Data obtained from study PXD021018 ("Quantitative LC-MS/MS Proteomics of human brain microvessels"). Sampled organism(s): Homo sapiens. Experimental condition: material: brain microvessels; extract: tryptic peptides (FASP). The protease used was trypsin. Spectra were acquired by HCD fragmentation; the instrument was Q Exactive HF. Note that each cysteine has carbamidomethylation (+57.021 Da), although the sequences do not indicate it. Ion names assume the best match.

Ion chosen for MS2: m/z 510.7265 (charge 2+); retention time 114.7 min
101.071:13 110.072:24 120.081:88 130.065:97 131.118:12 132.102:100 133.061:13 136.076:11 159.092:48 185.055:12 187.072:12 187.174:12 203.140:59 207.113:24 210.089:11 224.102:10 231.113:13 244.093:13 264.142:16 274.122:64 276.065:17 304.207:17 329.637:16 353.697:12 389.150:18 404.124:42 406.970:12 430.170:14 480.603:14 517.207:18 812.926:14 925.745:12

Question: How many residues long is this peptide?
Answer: Residue count: 8.

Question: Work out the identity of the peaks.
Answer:
132.102 y1
203.140 y2
274.122 b2
389.150 b3
517.207 b4
404.124 CDQ internal
430.170 DQW internal
101.071 immonium Q
159.092 immonium W

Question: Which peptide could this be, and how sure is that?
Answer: ICDQWDAL
Assignment confidence: confident
Other possibilities: n/a

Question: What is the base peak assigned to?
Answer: The annotation at m/z 132.102 is y1, which stands for the last residue (L), charge 1+.